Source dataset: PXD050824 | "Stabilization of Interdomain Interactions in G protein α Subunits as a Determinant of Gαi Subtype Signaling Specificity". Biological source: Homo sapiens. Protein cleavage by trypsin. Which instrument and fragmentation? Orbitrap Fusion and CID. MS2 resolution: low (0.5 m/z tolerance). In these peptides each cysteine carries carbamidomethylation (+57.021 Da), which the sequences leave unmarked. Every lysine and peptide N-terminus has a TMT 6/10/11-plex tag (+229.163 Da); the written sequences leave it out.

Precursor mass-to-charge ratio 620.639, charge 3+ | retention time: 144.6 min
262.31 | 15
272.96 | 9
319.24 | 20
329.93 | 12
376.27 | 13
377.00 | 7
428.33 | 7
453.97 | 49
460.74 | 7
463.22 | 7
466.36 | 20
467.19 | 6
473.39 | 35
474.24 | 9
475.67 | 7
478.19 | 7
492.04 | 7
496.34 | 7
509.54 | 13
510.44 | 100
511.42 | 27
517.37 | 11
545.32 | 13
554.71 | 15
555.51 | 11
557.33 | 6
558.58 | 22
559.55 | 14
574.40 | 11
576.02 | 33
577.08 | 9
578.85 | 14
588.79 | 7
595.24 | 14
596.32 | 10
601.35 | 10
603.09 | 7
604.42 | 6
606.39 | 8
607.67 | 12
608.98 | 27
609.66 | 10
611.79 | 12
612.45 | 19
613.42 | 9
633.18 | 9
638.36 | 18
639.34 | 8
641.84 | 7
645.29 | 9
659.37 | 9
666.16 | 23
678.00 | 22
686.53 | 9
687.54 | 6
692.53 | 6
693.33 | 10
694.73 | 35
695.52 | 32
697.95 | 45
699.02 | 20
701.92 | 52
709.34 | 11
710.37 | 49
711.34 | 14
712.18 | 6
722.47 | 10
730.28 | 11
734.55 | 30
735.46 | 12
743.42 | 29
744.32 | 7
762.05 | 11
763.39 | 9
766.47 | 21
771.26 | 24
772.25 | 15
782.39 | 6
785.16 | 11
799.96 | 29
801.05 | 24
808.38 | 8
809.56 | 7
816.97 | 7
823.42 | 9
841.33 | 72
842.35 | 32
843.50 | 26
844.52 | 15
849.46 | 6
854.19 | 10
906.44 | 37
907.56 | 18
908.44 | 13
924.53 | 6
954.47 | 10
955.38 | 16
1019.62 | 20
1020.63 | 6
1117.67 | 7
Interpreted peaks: y3 +GSR (319.24), y4 +F (466.36), y5 +E (595.24), y6 +D (710.37), y7 +M (841.33), y8 +I (954.47), y8^2 (478.19), y11^2 +VWY (701.92), b3 +MPV (557.33), b4 +W (743.42), b5 +Y (906.44), b5^2 (453.97), b6 +I (1019.62), b6^2 (510.44), b7^2 +M (576.02), b9^2 +DE (697.95), b11^2 +FG (799.96), y4 13C (467.19), y6 13C (711.34), b4 13C (744.32), y7 13C (842.35), b5 13C (907.56), b6 13C (1020.63)
Potential peptides:
1. MPVWYIMDEFGSR	99%
Mods: only the fixed ones; Molecular formula: C83[13C]4H127N18[15N]O22S2; Calculated mass: 1858.8949 Da; Matched intensity: 40%; Cleavages seen: 10 of 12; Protein: Tubulin--tyrosine ligase-like protein 12 (TTLL12, Q14166); Organism: Homo sapiens